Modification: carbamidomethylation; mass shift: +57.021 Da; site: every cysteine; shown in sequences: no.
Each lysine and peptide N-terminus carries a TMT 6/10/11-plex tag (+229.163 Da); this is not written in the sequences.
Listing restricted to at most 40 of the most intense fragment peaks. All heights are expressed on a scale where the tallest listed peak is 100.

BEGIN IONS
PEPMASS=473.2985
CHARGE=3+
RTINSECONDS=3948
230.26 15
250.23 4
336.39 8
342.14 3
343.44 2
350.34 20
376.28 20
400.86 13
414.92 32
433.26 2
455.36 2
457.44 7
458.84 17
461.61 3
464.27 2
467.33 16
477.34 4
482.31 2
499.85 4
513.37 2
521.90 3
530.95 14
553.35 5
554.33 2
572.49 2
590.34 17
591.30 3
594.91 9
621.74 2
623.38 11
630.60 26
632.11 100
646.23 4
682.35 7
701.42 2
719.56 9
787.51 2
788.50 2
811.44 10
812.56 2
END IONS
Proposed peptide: LRAEELTK 0.99
Mods: only the fixed ones
Chemical formula: C57[13C]8H114N14[15N]2O18
Theoretical neutral mass: 1416.8706 Da
Precursor error: +2.2 ppm
Matched intensity: 37%
Protein: Narbonolide/10-deoxymethynolide synthase PikA1 (PAPYR_8948, A0ABQ8U9J5)
Observed mass: 1416.874 Da
Stretches of unproven order: L1-R2, A3-E4
Peaks accounted for:
b2++	250.23
b4++	350.34
y1	376.28
b5++	414.92
precursor-H2O+++	467.33
y2	477.34
b2-NH3	482.31
b7++	521.90
b3-NH3	553.35
b3-NH3 M+1	554.33
y3	590.34
y3 M+1	591.30
y4-H2O	701.42
y4	719.56
b5-NH3	811.44
b5-NH3 M+1	812.56

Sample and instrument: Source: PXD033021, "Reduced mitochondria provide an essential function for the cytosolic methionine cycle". Sampled organism(s): Paratrimastix pyriformis. The sample: material: cells; tmt channels: differential centrifugation subcellular fractions (LOPIT). Enzymatic digestion was performed using trypsin. Mass spectrometer: Orbitrap Fusion. Fragmentation method: CID. Expect fragment mass errors of up to 0.5 m/z.